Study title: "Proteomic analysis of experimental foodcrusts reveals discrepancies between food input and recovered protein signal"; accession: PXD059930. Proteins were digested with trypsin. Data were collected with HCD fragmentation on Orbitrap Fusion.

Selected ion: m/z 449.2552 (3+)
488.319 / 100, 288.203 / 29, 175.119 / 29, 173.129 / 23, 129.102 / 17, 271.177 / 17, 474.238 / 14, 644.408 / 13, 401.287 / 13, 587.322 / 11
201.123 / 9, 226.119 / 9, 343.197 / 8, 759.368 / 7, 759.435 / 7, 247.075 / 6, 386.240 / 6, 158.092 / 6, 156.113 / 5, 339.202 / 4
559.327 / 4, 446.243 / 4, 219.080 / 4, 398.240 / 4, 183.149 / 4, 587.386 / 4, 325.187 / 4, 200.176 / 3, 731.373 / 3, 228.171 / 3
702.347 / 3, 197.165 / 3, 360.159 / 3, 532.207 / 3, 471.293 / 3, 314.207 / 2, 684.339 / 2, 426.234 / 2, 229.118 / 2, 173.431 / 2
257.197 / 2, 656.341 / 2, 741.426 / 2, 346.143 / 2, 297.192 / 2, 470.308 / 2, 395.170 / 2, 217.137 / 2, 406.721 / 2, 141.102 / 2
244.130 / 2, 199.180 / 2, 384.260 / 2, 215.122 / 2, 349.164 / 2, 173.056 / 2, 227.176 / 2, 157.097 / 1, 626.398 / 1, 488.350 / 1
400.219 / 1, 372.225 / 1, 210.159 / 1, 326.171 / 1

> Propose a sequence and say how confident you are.
KVDMLDGVSILR
Assignment confidence: 0.99

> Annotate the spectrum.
{"internal GV-CO": 129.102, "internal GV": 157.097, "y_1-NH3": 158.092, "internal DG": 173.056, "internal SI-CO": 173.129, "y_1": 175.119, "internal IL-CO": 199.180, "a_2": 200.176, "internal SI": 201.123, "b_2-H2O": 210.159, "internal DM-CO": 219.080, "internal GVS-H2O": 226.119, "internal IL": 227.176, "b_2": 228.171, "internal LD": 229.118, "internal GVS": 244.130, "internal DM": 247.075, "y_2-NH3": 271.177, "y_2": 288.203, "internal SIL": 314.207, "b_3-H2O": 325.187, "b_3-NH3": 326.171, "b_3": 343.197, "internal VDM": 346.143, "internal DML": 360.159, "y_3-NH3": 384.260, "y_3": 401.287, "a_4": 446.243, "y_4-H2O": 470.308, "y_4-NH3": 471.293, "b_4": 474.238, "y_4": 488.319, "a_5": 559.327, "b_5": 587.322, "y_5": 587.386, "y_6-H2O": 626.398, "y_6": 644.408, "b_6-H2O": 684.339, "b_6": 702.347, "a_7": 731.373, "y_7-H2O": 741.426, "b_7": 759.368, "y_7": 759.435}

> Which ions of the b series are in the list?
b2, b3, b4, b5, b6 and b7.

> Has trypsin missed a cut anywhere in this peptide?
1; cleavage was missed after K1.